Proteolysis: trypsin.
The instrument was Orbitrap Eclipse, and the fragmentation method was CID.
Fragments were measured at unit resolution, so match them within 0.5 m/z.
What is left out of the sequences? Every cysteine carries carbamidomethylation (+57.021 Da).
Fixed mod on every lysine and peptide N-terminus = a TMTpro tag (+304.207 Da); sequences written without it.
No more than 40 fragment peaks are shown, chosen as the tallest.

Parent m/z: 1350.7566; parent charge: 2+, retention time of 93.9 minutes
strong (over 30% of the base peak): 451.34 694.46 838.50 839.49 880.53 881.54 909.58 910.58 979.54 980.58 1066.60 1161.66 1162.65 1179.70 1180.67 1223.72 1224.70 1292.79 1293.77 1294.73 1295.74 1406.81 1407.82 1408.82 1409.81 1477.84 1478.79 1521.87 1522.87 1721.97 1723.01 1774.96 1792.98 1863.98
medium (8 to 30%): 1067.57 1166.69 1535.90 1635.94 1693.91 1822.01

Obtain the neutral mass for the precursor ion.
From (m/z − 1.00728) × 2 we get 2699.499 Da.

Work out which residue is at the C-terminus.
Lysine [K].

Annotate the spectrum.
451.34 → y1
694.46 → y4 or b3
838.50 → y6
839.49 → y6 iso1
880.53 → b5
881.54 → b5 iso1
909.58 → y7
910.58 → y7 iso1
979.54 → b6
980.58 → b6 iso1
1066.60 → b7
1067.57 → b7 iso1
1161.66 → b8-H2O
1166.69 → y10
1179.70 → b8
1180.67 → b8 iso1
1223.72 → y11
1224.70 → y11 iso1
1292.79 → b9
1294.73 → y12
1295.74 → y12 iso1
1406.81 → b10
1408.82 → y13
1409.81 → y13 iso1
1477.84 → b11
1521.87 → y14
1721.97 → y16
1774.96 → b15-NH3

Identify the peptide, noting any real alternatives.
ELFGEVSLLNAGGTVAGSGSVK
Chance of being right: 0.99
Could also be: nothing close

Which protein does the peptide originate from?
Outer membrane stress sensor protease DegS (KY5_2774, A0A291Q840), residues 1067 to 1088.

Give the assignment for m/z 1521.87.
The identity of the m/z 1521.87 peak is y14: the last 14 residues (LNAGGTVAGSGSVK), charge 1+.

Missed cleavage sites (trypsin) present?
None were missed.